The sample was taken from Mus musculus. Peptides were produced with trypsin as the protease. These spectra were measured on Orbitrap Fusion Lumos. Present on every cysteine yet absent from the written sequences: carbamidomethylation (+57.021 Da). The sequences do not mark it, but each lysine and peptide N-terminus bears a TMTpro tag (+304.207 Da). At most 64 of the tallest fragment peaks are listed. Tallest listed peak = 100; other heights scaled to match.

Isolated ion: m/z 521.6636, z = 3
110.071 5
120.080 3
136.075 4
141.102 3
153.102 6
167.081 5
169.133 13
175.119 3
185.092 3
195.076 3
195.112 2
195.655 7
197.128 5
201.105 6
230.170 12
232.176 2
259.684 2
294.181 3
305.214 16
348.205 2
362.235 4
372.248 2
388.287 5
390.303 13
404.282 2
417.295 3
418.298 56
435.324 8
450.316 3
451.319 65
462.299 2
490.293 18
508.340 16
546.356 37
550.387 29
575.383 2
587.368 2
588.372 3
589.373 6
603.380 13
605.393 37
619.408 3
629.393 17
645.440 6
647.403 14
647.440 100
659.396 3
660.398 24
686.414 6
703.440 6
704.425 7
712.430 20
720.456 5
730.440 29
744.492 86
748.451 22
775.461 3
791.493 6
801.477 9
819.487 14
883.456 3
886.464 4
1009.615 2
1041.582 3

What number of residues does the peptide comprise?
9 residues long.

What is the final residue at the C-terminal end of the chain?
K = lysine.

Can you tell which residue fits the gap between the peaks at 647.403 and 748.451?
A residue mass of 101.048, that of threonine (T), matches the observed gap of 101.048.

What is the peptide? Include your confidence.
IQTTAPPVK (prob. 99%)

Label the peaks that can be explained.
169.133 -> internal PV-CO, 195.112 -> internal PP, 197.128 -> internal PV, 294.181 -> internal PPV, 305.214 -> intact tag, 390.303 -> a1, 418.298 -> b1, 451.319 -> y1, 546.356 -> b2, 550.387 -> y2, 619.408 -> a3, 629.393 -> b3-H2O, 647.403 -> b3, 647.440 -> y3, 720.456 -> a4, 730.440 -> b4-H2O, 744.492 -> y4, 748.451 -> b4, 791.493 -> a5, 801.477 -> b5-H2O, 819.487 -> b5

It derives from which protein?
NADPH--cytochrome P450 reductase (Por, P37040), residues 57 to 65.

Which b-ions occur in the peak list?
b1, b2, b3, b4 and b5.